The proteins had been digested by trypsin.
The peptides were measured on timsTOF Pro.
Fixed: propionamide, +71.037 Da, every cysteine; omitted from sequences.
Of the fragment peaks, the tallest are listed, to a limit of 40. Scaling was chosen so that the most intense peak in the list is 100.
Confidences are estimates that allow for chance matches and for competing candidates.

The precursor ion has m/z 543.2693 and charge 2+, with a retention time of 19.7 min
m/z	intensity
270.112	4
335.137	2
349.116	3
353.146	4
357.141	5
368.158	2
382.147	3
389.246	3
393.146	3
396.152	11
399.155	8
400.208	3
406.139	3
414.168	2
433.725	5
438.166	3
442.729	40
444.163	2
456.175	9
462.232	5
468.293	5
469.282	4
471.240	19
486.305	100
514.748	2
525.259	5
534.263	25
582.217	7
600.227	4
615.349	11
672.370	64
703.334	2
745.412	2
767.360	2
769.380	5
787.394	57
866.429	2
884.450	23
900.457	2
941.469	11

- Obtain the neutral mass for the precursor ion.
  In daltons, 1084.524, from (m/z − 1.00728) × 2.

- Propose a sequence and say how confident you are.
  GSGPDGEPTIR
Chance of being right: 0.99
Lower-ranked matches: none in contention

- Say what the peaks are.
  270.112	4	unknown
335.137	2	unknown
349.116	3	unknown
353.146	4	unknown
357.141	5	int(SGPD)
368.158	2	unknown
382.147	3	unknown
389.246	3	y3
393.146	3	unknown
396.152	11	b5-H2O
399.155	8	int(PDGE)
400.208	3	unknown
406.139	3	unknown
414.168	2	b5
433.725	5	y8-H2O++
438.166	3	unknown
442.729	40	y8++
444.163	2	unknown
456.175	9	unknown
462.232	5	y9-H2O++
468.293	5	y4-H2O
469.282	4	y4-NH3
471.240	19	y9++
486.305	100	y4
514.748	2	y10++
525.259	5	unknown
534.263	25	prec-H2O++
582.217	7	b7-H2O
600.227	4	b7
615.349	11	y5
672.370	64	y6
703.334	2	unknown
745.412	2	unknown
767.360	2	unknown
769.380	5	y7-H2O
787.394	57	y7
866.429	2	y8-H2O
884.450	23	y8
900.457	2	unknown
941.469	11	y9

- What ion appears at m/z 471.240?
  The peak at m/z 471.240 belongs to y9++, i.e. the last 9 residues (GPDGEPTIR), charge 2+.

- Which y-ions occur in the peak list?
  y3, y4, y5, y6, y7, y8, y9 and y10.

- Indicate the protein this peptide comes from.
  Protein kinase C gamma type (PRKCG, P05129), residues 599 to 609.

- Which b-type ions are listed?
  b5 and b7.